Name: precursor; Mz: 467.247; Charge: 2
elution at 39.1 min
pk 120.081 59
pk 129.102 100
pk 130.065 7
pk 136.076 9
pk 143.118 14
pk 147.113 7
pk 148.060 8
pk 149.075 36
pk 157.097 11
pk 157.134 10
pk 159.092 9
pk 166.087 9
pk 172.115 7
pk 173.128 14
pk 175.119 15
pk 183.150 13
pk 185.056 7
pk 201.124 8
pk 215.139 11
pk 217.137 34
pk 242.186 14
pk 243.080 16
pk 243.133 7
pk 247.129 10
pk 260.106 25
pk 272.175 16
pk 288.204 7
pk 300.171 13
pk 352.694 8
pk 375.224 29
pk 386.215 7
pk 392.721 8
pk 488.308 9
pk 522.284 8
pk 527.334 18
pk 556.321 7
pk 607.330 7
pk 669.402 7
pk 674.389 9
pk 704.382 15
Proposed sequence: MQWLKVE
Reliability: secure
Modifications: none; Theoretical neutral mass: 932.4790 Da; Cleavages seen: 5 of 6; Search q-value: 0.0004; Species: Mus musculus; Residues the ladder does not order: M1-Q2
Ions assigned: 148.06 (y1), 159.09 (W immonium), 243.08 (b2-NH3), 247.13 (y2), 260.11 (b2), 375.22 (y3), 392.72 (y6-H2O 2+), 488.31 (y4), 674.39 (y5)

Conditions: Organism: Mus musculus. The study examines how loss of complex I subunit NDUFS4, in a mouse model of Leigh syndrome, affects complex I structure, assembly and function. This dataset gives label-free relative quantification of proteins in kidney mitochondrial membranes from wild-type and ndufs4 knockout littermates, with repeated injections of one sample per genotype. Recorded for this sample: material: kidney mitochondrial membranes; genotype: Ndufs4 knockout (-/-); health: Leigh syndrome model; time: age 4-5 weeks. Digestion enzyme: trypsin. Mass spectrometer: Q Exactive HF. Fragmentation method: HCD.